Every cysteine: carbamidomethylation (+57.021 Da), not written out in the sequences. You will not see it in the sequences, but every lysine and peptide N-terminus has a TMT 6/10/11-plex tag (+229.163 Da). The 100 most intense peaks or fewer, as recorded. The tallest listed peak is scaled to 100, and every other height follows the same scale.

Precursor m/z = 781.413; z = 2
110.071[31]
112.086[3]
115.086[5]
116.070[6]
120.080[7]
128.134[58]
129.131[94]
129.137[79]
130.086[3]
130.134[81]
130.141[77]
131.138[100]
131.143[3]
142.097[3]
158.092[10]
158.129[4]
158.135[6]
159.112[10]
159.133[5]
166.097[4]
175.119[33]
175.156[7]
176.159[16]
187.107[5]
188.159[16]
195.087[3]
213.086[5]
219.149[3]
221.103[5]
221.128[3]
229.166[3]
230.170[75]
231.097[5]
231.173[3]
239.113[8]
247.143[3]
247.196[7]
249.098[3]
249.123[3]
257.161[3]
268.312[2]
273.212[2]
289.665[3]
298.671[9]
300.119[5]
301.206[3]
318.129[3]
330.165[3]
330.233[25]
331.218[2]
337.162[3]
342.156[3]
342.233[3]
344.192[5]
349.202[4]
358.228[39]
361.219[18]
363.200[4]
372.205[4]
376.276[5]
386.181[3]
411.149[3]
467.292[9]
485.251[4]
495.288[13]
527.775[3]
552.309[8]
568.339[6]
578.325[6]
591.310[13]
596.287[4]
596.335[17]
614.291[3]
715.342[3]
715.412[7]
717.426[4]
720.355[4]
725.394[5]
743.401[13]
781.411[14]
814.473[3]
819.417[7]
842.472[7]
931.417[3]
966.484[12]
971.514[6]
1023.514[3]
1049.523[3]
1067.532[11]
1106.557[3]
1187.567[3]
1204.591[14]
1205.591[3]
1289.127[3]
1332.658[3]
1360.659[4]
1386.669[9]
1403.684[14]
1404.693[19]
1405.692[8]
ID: QHTFVETESVR
Posterior probability: 0.99
Formula: C65[13C]4H109N18[15N]O22; Share of listed intensity explained: 81%; Cleavages seen: 8 of 10; Order not fixed by the main ion series: T7-E8, S9-V10
Interpreted peaks:
immonium H 110.07
immonium R-17 112.09
immonium F 120.08
reporter 128.13
reporter 129.13
reporter 129.14
reporter 130.13
reporter 130.14
reporter 131.14
reporter 131.14
y1-17 158.09
int(SV-28) 159.11
y1 175.12
int(SV) 187.11
int(ET-18) 213.09
int(FV-28) 219.15
int(HT-18) 221.10
int(TF-28) 221.13
whole tag 230.17
int(ET) 231.10
whole tag 13C 231.17
int(HT) 239.11
int(FV) 247.14
int(TF) 249.12
y2-17 257.16
int(TES-18) 300.12
int(TES) 318.13
int(VET) 330.17
a1 330.23
y3-17 344.19
b1 358.23
y3 361.22
int(HTF) 386.18
a2 467.29
int(HTFV) 485.25
b2 495.29
b7-18^2 527.78
a3 568.34
b3-18 578.33
y5 591.31
b3 596.34
a4 715.41
y6 720.36
b4-18 725.39
b4 743.40
precursor^2 781.41
a5 814.47
y7 819.42
b5 842.47
y8 966.48
b6 971.51
y9-18 1049.52
y9 1067.53
y10-17 1187.57
y10 1204.59
y10 13C 1205.59

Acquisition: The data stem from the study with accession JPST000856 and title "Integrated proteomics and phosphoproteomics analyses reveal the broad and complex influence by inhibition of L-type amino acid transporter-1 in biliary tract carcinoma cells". Sample source (organism): Homo sapiens. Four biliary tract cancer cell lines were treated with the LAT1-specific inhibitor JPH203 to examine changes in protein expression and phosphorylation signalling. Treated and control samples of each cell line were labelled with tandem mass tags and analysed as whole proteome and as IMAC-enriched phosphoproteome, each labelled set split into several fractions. Experimental condition: strain: KKU-100; material: biliary tract cancer cells; extract: whole proteome. Digestion: trypsin. These spectra were measured on Q Exactive.